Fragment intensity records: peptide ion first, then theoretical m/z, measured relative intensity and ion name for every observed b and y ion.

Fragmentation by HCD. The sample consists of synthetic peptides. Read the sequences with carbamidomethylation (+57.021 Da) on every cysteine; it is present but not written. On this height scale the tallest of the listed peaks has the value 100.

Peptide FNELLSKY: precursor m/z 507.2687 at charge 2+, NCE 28
182.081, 67 <y1>
262.119, 72 <b2>
310.176, 41 <y2>
391.161, 55 <b3>
397.208, 71 <y3>
504.245, 19 <b4>
510.292, 100 <y4>
617.329, 9 <b5>
623.376, 53 <y5>
752.419, 91 <y6>
866.462, 59 <y7>

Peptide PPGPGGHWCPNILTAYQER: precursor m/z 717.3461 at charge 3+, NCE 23
473.703, 67 <b9^2>
579.251, 56 <b11^2>
595.283, 22 <y4>
600.289, 22 <b7>
602.820, 67 <y10^2>
635.793, 100 <b12^2>
666.321, 22 <y5>
682.835, 11 <y11^2>
692.335, 56 <b13^2>
742.859, 11 <b14^2>
767.368, 78 <y6>
880.452, 67 <y7>
946.399, 33 <b9>
1204.632, 33 <y10>

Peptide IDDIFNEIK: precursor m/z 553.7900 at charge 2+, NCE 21
147.113, 10 <y1>
229.118, 67 <b2>
260.197, 8 <y2>
344.145, 39 <b3>
389.239, 3 <y3>
439.735, 2 <y7^2>
457.229, 18 <b4>
503.282, 17 <y4>
604.298, 5 <b5>
650.351, 78 <y5>
763.435, 19 <y6>
847.383, 5 <b7>
878.462, 100 <y7>
960.467, 5 <b8>
993.489, 65 <y8>

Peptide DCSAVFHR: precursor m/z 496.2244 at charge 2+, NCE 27
175.119, 16 <y1>
276.065, 40 <b2>
279.661, 1 <y4^2>
312.178, 17 <y2>
315.180, 2 <y5^2>
358.696, 9 <y6^2>
363.097, 10 <b3>
434.134, 12 <b4>
438.711, 33 <y7^2>
459.246, 53 <y3>
533.202, 7 <b5>
558.315, 39 <y4>
629.352, 38 <y5>
680.271, 1 <b6>
716.384, 100 <y6>
817.330, 3 <b7>

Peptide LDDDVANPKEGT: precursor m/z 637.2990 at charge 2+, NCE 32
120.066, 4 <y1>
177.087, 3 <y2>
229.118, 26 <b2>
306.130, 2 <y3>
323.164, 3 <y6^2>
344.145, 13 <b3>
434.225, 12 <y4>
459.172, 34 <b4>
523.243, 1 <y10^2>
531.277, 100 <y5>
558.241, 7 <b5>
629.278, 4 <b6>
645.320, 22 <y6>
716.357, 39 <y7>
743.321, 3 <b7>
815.426, 11 <y8>
930.453, 8 <y9>
1045.480, 18 <y10>
1097.511, 2 <b10>
1154.532, 1 <b11>
1160.507, 15 <y11>

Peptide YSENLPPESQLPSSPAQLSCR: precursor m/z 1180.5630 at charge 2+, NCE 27
175.119, 1 <y1>
251.103, 1 <b2>
335.150, 1 <y2>
422.182, 6 <y3>
494.188, 5 <b4>
535.266, 3 <y4>
607.272, 13 <b5>
663.324, 2 <y5>
704.325, 3 <b6>
831.414, 10 <y7>
877.431, 100 <y16^2>
918.446, 3 <y8>
930.420, 2 <b8>
933.973, 3 <y17^2>
1005.478, 2 <y9>
1017.452, 2 <b9>
1102.531, 39 <y10>
1145.511, 3 <b10>
1215.615, 8 <y11>
1258.595, 9 <b11>
1343.674, 3 <y12>
1430.706, 5 <y13>
1529.712, 1 <b14>
1656.801, 5 <y15>
1753.854, 21 <y16>